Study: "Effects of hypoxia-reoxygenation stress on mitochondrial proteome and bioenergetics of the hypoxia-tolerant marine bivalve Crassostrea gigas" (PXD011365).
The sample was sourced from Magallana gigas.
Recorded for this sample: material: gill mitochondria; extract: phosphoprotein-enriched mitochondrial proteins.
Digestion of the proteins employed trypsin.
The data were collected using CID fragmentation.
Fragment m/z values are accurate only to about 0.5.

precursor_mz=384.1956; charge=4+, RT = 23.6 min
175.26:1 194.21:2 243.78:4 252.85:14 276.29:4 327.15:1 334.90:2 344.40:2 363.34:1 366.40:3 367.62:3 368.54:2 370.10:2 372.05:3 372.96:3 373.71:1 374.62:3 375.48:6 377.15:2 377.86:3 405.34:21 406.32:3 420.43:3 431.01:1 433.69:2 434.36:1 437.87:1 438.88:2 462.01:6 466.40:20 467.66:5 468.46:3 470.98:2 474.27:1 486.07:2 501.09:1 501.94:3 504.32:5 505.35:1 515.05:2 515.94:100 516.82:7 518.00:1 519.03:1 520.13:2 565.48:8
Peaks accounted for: y2 +TR 276.29; y3 +E 405.34; y4^2 +V 252.85; y9^2 501.94; b9^2 515.94; b10^2 +V 565.48; b8^2 or y12^3 466.40; y3+i 406.32
Interpretation: HC[Carbamidomethyl]HPQTIGVVETR
P(correct): 0.95
Runners-up: n/a
Modified residues: carbamidomethylation on C2
Molecular formula: C64H104N22O20S
Mass error: +1.0 ppm
Intensity explained: 64%
Bonds covered: 4 of 12
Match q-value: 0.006
Order not shown by the fragments: H1-P4, Q5-V9, T12-R13